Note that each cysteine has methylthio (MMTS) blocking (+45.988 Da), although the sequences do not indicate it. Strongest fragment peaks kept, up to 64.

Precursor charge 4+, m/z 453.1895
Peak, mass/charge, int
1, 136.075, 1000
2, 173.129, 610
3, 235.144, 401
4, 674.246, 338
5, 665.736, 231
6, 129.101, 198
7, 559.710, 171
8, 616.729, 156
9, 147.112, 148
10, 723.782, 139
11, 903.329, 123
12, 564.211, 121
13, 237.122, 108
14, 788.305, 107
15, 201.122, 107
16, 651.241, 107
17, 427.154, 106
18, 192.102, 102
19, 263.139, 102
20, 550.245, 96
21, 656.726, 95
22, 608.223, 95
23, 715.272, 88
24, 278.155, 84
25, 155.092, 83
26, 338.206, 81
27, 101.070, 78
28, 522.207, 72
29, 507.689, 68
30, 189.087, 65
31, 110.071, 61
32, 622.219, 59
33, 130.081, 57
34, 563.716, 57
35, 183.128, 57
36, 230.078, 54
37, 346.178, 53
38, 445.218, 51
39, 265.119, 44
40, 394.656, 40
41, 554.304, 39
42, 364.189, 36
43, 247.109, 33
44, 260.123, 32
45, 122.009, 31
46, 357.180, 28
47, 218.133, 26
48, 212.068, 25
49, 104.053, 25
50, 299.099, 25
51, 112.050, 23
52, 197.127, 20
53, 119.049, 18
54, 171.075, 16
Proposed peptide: VYTVDNSQDHSHCMK, probability 99%
Molecular formula: C73H112N22O26S3
Mass error: +0.5 ppm
Explained intensity: 81%
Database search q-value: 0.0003
Protein match: 1,3-beta-glucanosyltransferase GAS5 (GAS5, Q08193)
Location: 88-102
Taxon: Saccharomyces cerevisiae
Order not shown by the fragments: V1-Y2, S7-Q8
Peak labels: [(101.07, "Q immonium"), (104.05, "M immonium"), (110.07, "H immonium"), (129.10, "y1-H2O"), (136.08, "Y immonium"), (147.11, "y1"), (173.13, "internal TV-CO"), (201.12, "internal TV"), (230.08, "internal DN"), (235.14, "a2"), (237.12, "internal YT-CO"), (247.11, "internal YT-H2O"), (263.14, "b2"), (265.12, "internal YT"), (278.16, "y2"), (346.18, "b3-H2O"), (364.19, "b3"), (394.66, "y6++"), (427.15, "y3"), (507.69, "y8-NH3++"), (559.71, "y9++"), (564.21, "y4"), (608.22, "y10-NH3++"), (616.73, "y10++"), (651.24, "y5"), (665.74, "y11-NH3++"), (674.25, "y11++"), (715.27, "y12-NH3++"), (723.78, "y12++"), (788.31, "y6"), (903.33, "y7")]

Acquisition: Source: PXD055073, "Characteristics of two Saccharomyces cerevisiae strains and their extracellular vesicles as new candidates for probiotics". Organism: Saccharomyces cerevisiae. Proteolytic enzyme: trypsin. Measured on Q Exactive.